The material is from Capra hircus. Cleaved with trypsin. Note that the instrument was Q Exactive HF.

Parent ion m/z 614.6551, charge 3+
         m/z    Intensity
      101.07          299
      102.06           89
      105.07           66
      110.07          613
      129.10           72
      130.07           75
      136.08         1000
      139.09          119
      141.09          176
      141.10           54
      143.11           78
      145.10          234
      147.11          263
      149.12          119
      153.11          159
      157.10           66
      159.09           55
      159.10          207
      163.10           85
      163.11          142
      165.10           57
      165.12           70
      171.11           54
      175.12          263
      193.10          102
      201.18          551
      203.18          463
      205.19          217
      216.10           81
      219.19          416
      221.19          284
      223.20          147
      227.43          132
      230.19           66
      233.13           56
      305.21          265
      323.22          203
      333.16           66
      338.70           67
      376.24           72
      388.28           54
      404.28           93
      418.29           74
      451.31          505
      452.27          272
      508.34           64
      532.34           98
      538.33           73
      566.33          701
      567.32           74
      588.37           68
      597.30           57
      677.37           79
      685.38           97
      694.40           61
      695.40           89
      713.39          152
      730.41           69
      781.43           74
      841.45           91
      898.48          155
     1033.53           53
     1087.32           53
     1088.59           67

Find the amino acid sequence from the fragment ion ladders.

With a charge of 3+, the precursor at m/z 614.6551 amounts to 1840.943 Da as a neutral molecule.

With water plus a proton (19.018) as the starting point, the y ladder from the C-terminus reads:
y1 451.31: +432.29 = K(+304.21)
y3 694.40: +243.09 = a gap, perhaps D + Q, or E + N, or G + W
y4 781.43: +87.03 = S
Gap between the last y ion and the whole peptide (MH+): 1060.52 = a stretch of undetermined residues

b fragments, read from the N-terminus, starting with one proton (1.007):
b1 452.27: +451.26 = F with the terminal +304.21
b2 566.33: +114.06 = N
b3 713.39: +147.06 = F
b4 841.45: +128.06 = Q
b5 898.48: +57.03 = G

The complement of y 781.43 lies 163.05 from b 898.48: Y

Together the steps give [iTRAQ8plex]-FNFQGYS(243.09 Da)K[iTRAQ8plex], with each open stretch written as its mass.

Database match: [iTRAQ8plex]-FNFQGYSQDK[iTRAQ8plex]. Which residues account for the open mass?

Gap 243.09 -> QD (243.086)
Calculated mass 1840.957 Da; observed 1840.943 Da.

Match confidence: high
Annotated peaks: 101.07 (imm Q) | 136.08 (imm Y) | 338.70 (y3-H2O++) | 451.31 (y1) | 452.27 (b1) | 538.33 (a2) | 566.33 (b2) | 677.37 (y3-NH3) | 685.38 (a3) | 694.40 (y3) | 713.39 (b3) | 781.43 (y4) | 841.45 (b4) | 898.48 (b5)